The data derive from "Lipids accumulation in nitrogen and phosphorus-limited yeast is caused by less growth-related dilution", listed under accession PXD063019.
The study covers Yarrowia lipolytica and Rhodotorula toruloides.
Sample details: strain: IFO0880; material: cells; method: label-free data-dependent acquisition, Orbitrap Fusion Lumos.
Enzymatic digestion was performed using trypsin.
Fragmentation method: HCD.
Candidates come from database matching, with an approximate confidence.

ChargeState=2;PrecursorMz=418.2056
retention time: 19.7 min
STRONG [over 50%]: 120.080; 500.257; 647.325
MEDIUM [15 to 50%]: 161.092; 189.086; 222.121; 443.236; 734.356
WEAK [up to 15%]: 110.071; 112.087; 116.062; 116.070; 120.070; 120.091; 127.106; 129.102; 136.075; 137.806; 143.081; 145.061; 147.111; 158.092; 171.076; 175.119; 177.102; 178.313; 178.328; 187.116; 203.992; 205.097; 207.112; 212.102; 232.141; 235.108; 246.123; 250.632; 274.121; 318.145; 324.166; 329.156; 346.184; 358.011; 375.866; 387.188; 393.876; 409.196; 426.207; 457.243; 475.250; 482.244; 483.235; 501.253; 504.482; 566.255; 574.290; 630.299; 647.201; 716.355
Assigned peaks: 175.119: y(1) +R, 232.141: y(2) +G, 346.184: y(3) +N, 443.236: y(4) +P, 222.121: y(4)^2, 500.257: y(5) +G, 250.632: y(5)^2, 647.325: y(6) +F, 324.166: y(6)^2, 734.356: y(7) +S, 189.086: b(2) +TS, 158.092: y(1)-17, 329.156: y(3)-17, 426.207: y(4)-17, 483.235: y(5)-17, 630.299: y(6)-17, 171.076: b(2)-18, 318.145: b(3)-18, 161.092: a(2), 409.196: precursor-18^2, 177.102: FG-28 internal, 205.097: FG internal, 207.112: SF-28 internal, 212.102: PN internal, 235.108: SF internal, 112.087: imm. R-17, 120.080: imm. F
Potential peptides:
  TSFGPNGR	very strong
Modified residues: none
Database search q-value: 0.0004